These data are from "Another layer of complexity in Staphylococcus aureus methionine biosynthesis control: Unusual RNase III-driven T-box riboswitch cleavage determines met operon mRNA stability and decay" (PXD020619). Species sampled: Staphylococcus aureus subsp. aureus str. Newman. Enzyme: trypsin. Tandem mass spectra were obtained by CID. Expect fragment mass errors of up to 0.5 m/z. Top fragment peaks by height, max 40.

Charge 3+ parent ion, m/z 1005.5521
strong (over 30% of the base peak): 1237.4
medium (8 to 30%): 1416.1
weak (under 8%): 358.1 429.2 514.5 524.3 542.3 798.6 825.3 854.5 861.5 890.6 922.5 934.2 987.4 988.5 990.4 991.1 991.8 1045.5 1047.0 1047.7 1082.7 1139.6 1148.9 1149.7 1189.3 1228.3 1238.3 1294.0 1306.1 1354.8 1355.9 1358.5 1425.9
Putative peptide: AIDELPVIALLC[Carbamidomethyl]TQAVGTSTIK[Label:13C(6)15N(2)]DAEELK[Label:13C(6)15N(2)]
Estimated confidence: 90%
Molecular formula: C119[13C]12H224N28[15N]4O45S
Precursor error: +3.9 ppm
Matched intensity: 78%
Backbone bonds with an ion: 9 of 27
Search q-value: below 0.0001
Protein: 3-phosphoshikimate 1-carboxyvinyltransferase (aroA, A6QH15)
Location: 315-342
Peaks accounted for: [(542.3, "b_5"), (825.3, "y_23³⁺"), (934.2, "y_17²⁺"), (990.4, "y_18²⁺"), (1047.0, "y_19²⁺"), (1082.7, "y_20²⁺"), (1139.6, "y_21²⁺"), (1237.4, "y_23²⁺"), (1294.0, "y_24²⁺"), (1358.5, "y_25²⁺"), (1416.1, "y_26²⁺")]